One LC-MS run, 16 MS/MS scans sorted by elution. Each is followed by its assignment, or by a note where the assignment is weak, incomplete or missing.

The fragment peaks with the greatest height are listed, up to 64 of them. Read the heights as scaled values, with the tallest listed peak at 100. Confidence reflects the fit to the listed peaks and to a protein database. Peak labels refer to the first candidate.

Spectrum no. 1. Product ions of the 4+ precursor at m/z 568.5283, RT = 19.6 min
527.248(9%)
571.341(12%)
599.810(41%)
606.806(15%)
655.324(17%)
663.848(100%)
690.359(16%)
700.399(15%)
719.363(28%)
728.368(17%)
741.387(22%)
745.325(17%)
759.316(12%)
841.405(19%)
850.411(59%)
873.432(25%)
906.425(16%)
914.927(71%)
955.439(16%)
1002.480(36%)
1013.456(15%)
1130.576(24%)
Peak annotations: 663.848 is y12²⁺, 914.927 is y16²⁺, 850.411 is y15²⁺, 1002.480 is y9, 719.363 is y13-H2O²⁺, 873.432 is y8, 1130.576 is y10, 841.405 is y15-H2O²⁺, 655.324 is y12-NH3²⁺, 728.368 is y13²⁺, 955.439 is y17-H2O²⁺, 906.425 is y16-NH3²⁺, 606.806 is y11-NH3²⁺
First choice: TIEVEEDEPVKEGEEGEPKK
Reliability: 90%

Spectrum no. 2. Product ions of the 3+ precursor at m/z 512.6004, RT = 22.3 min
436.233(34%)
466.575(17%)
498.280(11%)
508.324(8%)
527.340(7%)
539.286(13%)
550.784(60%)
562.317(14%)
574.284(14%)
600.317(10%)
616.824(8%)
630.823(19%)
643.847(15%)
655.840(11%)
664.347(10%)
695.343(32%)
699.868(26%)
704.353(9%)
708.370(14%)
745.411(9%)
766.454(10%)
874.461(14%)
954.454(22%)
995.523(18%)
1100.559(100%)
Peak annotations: 1100.559 is y9, 550.784 is y9²⁺, 436.233 is b4, 695.343 is b12²⁺, 699.868 is y12²⁺, 630.823 is b11²⁺, 574.284 is b10²⁺, 874.461 is y7, 655.840 is y11-NH3²⁺, 600.317 is y10²⁺, 664.347 is y11²⁺, 745.411 is y6
First choice: HAQVPEEARELEK
Reliability: 99%

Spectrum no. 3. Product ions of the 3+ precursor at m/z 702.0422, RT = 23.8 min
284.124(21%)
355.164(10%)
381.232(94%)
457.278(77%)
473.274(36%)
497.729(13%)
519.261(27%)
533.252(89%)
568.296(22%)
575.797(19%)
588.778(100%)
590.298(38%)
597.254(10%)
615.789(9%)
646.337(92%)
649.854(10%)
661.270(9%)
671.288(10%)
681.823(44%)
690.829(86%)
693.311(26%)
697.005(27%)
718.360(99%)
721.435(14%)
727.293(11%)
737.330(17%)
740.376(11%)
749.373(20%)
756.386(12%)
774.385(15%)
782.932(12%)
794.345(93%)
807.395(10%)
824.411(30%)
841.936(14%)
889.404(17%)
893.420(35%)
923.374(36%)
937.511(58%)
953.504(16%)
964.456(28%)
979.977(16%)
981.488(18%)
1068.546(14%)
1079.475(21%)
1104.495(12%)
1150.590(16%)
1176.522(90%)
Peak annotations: 381.232 is y3, 937.511 is y8, 749.373 is b13²⁺, 575.797 is b10-NH3²⁺, 1150.590 is b10-NH3, 953.504 is y16²⁺, 721.435 is y6, 1068.546 is b9, 740.376 is b13-H2O²⁺
First choice: TPEQLQKENVSENLIPHK
Reliability: 90%

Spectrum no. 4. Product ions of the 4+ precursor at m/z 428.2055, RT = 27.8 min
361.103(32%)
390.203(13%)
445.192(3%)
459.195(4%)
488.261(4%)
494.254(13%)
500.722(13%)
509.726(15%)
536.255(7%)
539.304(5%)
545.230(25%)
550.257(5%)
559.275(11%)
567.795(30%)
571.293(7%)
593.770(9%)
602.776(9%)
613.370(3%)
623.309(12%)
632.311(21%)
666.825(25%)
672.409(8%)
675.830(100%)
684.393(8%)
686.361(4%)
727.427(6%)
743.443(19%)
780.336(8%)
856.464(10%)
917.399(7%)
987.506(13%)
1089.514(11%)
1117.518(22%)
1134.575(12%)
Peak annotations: 675.830 is y11²⁺, 567.795 is y9²⁺, 666.825 is y11-H2O²⁺, 632.311 is y10²⁺, 494.254 is y8²⁺, 987.506 is y8, 1134.575 is y9, 623.309 is y10-H2O²⁺, 559.275 is y9-NH3²⁺, 856.464 is y7, 727.427 is y6
First choice: LDMSEFMERHTVSK
Reliability: 90%

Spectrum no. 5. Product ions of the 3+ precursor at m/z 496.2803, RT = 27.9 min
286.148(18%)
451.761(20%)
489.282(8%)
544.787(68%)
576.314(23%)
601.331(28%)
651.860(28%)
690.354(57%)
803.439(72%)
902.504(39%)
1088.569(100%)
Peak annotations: 1088.569 is y10, 803.439 is y7, 544.787 is y10²⁺, 690.354 is y6, 902.504 is y8, 651.860 is y12²⁺, 601.331 is y11²⁺, 576.314 is y5, 451.761 is y8²⁺, 286.148 is y2-H2O, 489.282 is y4
First choice: AITLGEVLNSKGER
Reliability: 99%

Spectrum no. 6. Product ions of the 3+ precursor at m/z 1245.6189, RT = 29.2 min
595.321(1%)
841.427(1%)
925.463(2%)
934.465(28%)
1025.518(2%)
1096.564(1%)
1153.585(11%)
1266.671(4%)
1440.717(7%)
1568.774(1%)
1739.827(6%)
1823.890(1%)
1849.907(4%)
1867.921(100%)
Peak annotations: 1867.921 is b18, 934.465 is y18²⁺, 1440.717 is y14, 1849.907 is b18-H2O, 925.463 is y18-H2O²⁺, 1568.774 is y30²⁺
First choice: LVDGTLIDAISFESSFTANPESDDGIISAAVDHVTK
Reliability: 60%
Alternative assignments: other, 40%

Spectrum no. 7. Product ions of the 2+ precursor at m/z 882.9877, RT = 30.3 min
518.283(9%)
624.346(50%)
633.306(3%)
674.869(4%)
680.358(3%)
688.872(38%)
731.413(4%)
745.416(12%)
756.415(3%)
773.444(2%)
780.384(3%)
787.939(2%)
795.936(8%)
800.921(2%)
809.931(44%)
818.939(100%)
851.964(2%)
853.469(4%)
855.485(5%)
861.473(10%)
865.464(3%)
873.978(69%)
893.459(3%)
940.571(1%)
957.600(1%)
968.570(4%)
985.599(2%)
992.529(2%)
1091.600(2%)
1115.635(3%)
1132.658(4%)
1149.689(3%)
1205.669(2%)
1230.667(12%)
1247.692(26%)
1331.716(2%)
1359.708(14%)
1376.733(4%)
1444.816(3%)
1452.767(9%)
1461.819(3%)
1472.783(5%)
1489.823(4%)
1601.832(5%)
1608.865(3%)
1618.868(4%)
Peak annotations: 873.978 is prec-H2O²⁺, 624.346 is b10²⁺, 809.931 is b13²⁺, 688.872 is b11²⁺, 1247.692 is b10, 1359.708 is b11-NH3, 1230.667 is b10-NH3, 745.416 is b12²⁺, 518.283 is y4, 1452.767 is y12, 795.936 is y13-H2O²⁺, 855.485 is b7-NH3, 1601.832 is b13-NH3, 1472.783 is b12-NH3, 968.570 is b8-NH3, 1132.658 is b9, 1618.868 is b13, 1376.733 is b11, 1489.823 is b12, 1461.819 is a12, 780.384 is y6, 893.459 is y7, 1608.865 is y13, 633.306 is y5, 1115.635 is b9-NH3, 680.358 is b11-NH3²⁺, 756.415 is b6-NH3, 985.599 is b8, 800.921 is b13-H2O²⁺, 992.529 is y8, 773.444 is b6, 1091.600 is y9, 957.600 is a8
First choice: RRPYTVVLFDEIEK
Reliability: 99%

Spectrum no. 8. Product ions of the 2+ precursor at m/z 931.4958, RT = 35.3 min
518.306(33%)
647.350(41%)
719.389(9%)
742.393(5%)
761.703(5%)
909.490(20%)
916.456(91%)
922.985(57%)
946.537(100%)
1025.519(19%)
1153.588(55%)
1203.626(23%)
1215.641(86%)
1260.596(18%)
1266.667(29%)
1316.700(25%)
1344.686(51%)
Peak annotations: 946.537 is b8, 916.456 is y8, 1215.641 is b11, 922.985 is prec-NH3²⁺, 1344.686 is b12, 647.350 is y5, 518.306 is y4
First choice: RVLFTLTDGPDEPFVR
Reliability: 60%
Alternative assignments: other, 40%

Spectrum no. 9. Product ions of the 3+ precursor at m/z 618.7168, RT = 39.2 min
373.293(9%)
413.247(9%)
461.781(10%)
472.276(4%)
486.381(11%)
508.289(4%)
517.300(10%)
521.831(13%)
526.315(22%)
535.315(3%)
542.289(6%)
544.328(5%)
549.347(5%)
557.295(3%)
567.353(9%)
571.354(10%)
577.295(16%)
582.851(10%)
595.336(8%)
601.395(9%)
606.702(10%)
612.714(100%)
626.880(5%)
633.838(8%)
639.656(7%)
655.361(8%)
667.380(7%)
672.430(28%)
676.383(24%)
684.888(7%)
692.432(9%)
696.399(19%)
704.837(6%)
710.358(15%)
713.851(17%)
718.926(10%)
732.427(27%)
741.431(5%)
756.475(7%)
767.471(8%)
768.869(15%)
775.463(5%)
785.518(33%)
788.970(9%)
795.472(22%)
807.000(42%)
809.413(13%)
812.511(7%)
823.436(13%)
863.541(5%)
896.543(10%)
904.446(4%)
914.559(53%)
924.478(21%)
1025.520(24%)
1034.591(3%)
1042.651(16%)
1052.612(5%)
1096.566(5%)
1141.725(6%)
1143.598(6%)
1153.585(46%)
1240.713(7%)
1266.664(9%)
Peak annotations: 612.714 is prec-H2O³⁺, 914.559 is y8, 807.000 is y14²⁺, 785.518 is y7, 672.430 is y6, 732.427 is b13-H2O²⁺, 676.383 is b12-NH3²⁺, 526.315 is b9-H2O²⁺, 795.472 is b7-NH3, 696.399 is b6-NH3, 1042.651 is y9, 521.831 is y9²⁺, 461.781 is b8-H2O²⁺, 582.851 is b10-H2O²⁺, 571.354 is y10²⁺, 896.543 is y8-H2O, 692.432 is y12²⁺, 601.395 is y5, 567.353 is b5-NH3, 788.970 is b14-H2O²⁺, 756.475 is y13²⁺, 684.888 is b12²⁺, 1141.725 is y10, 741.431 is b13²⁺, 1052.612 is b9-NH3, 863.541 is y15²⁺, 626.880 is y11-H2O²⁺, 472.276 is int. TKLE, 535.315 is b9²⁺
First choice: QLTKLEVKEIADILLK
Reliability: 99%
Another precursor seems to contribute: GELQC[+57.0215]IGATTLDEYRK, charge 3, m/z 618.64; its peaks: 823.436 is y6, 924.478 is y7, 1096.566 is y9, 1153.585 is y10, 1266.664 is y11

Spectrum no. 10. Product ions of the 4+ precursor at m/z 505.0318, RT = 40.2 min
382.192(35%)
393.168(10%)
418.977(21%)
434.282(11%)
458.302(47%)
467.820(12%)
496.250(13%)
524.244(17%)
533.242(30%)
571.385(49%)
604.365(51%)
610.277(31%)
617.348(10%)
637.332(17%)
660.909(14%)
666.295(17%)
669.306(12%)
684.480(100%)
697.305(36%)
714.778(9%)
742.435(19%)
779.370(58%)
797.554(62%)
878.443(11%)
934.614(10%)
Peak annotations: 684.480 is y6, 571.385 is y5, 458.302 is y4, 617.348 is y11²⁺
First choice: DRRMKPSLM[+15.9949]DSLLGLLR
Reliability: 55%
Alternative assignments: DRRM[+15.9949]KPSLMDSLLGLLR, 35%
The doubt is over which residue is modified.

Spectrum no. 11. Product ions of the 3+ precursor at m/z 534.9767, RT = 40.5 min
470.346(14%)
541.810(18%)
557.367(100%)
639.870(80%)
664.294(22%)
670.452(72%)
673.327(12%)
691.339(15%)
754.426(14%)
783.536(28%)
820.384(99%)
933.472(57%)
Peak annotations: 820.384 is y8, 670.452 is b6, 933.472 is y9, 783.536 is b7
First choice: KILTITLDNASANTK
Reliability: 60%
Alternative assignments: other, 40%

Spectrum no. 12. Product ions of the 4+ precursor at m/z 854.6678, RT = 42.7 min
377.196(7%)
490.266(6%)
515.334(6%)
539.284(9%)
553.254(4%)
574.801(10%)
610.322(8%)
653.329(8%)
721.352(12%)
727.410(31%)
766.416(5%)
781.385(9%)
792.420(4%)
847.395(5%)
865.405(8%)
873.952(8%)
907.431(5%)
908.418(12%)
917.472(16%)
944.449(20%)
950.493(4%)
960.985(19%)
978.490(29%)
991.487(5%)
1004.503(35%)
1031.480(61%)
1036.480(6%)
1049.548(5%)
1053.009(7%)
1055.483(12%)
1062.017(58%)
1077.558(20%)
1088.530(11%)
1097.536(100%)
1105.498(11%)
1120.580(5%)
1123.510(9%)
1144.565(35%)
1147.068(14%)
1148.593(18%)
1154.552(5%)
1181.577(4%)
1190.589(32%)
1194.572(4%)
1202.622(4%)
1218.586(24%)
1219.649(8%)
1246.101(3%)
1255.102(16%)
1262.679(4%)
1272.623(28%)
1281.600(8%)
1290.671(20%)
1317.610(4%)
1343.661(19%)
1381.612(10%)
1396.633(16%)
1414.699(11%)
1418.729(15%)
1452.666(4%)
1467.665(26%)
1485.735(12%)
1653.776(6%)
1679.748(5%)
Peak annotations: 1097.536 is y19²⁺, 1062.017 is y18²⁺, 1004.503 is y17²⁺, 1190.589 is y21²⁺, 727.410 is y6, 960.985 is y16²⁺, 1255.102 is y22²⁺, 917.472 is y15²⁺, 1147.068 is y20²⁺, 721.352 is b6, 1088.530 is y19-H2O²⁺, 1105.498 is b9-H2O, 1123.510 is b9, 873.952 is y14²⁺, 1053.009 is y18-H2O²⁺, 515.334 is y4, 1036.480 is b8, 907.431 is b7, 792.420 is y13²⁺, 553.254 is b9-H2O²⁺, 1181.577 is y21-H2O²⁺, 1246.101 is y22-H2O²⁺
First choice: SDKQYVWESVADSSSYLIREETDPDNILR
Reliability: 90%
Another precursor seems to contribute: LRYTDESLVAAAQLSYQYISDR, charge 3, m/z 854.77; its peaks: 490.266 is y4, 653.329 is y5, 781.385 is y6, 865.405 is b7, 944.449 is y7, 978.490 is b8, 1031.480 is y8, 1077.558 is b9, 1144.565 is y9, 1148.593 is b10, 1272.623 is y10, 1290.671 is b12, 1343.661 is y11, 1414.699 is y12, 1418.729 is b13, 1485.735 is y13

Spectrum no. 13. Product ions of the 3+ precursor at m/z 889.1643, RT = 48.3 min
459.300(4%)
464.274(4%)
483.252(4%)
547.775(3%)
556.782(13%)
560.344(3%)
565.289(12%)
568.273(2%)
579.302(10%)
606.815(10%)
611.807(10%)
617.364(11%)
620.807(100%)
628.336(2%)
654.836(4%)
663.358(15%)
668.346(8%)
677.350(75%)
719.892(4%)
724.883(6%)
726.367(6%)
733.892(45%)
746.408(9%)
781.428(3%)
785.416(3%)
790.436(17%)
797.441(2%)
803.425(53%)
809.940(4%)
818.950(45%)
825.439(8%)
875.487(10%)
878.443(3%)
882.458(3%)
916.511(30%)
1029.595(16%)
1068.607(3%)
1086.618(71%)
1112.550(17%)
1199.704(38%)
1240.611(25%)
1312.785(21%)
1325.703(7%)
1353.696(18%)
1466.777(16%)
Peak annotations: 1086.618 is y10, 1199.704 is y11, 1312.785 is y12, 1068.607 is y10-H2O
First choice: VDVYSFGVILMELLTGRKALDVAR
Reliability: 60%
Alternative assignments: other, 40%

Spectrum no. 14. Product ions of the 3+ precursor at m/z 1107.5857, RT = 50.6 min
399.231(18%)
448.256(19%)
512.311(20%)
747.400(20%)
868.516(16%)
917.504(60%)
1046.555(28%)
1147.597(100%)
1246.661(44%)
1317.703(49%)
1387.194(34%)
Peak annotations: 1147.597 is y11, 917.504 is y9, 1317.703 is y13, 1246.661 is y12, 1046.555 is y10, 512.311 is b5, 747.400 is y7, 448.256 is y4, 399.231 is b4, 868.516 is b8
First choice: AVDLIVKEPATLLEYSM[+15.9949]NAVTEGIDAIATTR
Reliability: 90%

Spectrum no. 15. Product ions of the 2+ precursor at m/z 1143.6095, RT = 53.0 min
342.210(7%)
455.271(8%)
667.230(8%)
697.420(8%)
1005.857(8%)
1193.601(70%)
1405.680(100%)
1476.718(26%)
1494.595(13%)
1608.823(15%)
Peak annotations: 1405.680 is y12, 1193.601 is y10, 1476.718 is y13
First choice: LLLDLLEAPDPC[+57.0215]TLETFLGR
Reliability: 60%
Alternative assignments: other, 40%

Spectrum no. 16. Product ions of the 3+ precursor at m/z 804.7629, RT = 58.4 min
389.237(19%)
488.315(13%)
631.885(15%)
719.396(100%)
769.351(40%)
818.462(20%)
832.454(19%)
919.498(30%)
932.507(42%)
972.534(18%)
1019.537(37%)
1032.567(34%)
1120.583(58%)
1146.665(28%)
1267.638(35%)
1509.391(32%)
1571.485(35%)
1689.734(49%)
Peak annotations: 719.396 is y7, 1120.583 is y11, 932.507 is y9, 1019.537 is y10, 1267.638 is y12, 1032.567 is b9, 919.498 is b8, 818.462 is y8, 389.237 is y3, 488.315 is y4
First choice: TVDFKNTLLIM[+15.9949]TSNVGSSVIEK
Reliability: 90%

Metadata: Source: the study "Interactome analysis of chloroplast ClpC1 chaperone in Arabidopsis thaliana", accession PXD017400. The sample material stems from Arabidopsis thaliana. Sample details: material: rosette leaf, StrepTactin affinity eluate. Digestion protease: trypsin. Spectra from Q Exactive.